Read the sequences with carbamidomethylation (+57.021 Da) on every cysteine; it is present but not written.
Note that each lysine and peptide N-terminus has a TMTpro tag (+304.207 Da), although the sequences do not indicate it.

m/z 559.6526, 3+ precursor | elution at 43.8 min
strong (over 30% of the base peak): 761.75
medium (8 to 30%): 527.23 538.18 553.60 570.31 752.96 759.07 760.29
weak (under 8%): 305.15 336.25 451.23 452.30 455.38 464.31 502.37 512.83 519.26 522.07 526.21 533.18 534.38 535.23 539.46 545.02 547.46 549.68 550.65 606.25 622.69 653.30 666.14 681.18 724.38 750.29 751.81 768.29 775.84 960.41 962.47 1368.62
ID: FTISRDDSK
Confidence: 0.50
Lower-ranked matches: FTLSRDDSK, probability 0.50
These differ only by I and L, which have the same mass.
Neutral mass: 1675.936 Da
Ions assigned, taking the likeliest candidate: 451.23: y1 | 452.30: b1 | 455.38: b5^2 | 512.83: b6^2 | 538.18: y2 | 570.31: b7^2 | 653.30: y3 | 750.29: y4-H2O | 768.29: y4

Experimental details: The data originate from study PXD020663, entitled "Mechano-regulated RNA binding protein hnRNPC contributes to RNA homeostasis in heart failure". Organism of origin: Homo sapiens. For digestion, trypsin was used. Instrument and fragmentation method: Orbitrap Fusion Lumos, CID. Expect fragment mass errors of up to 0.5 m/z.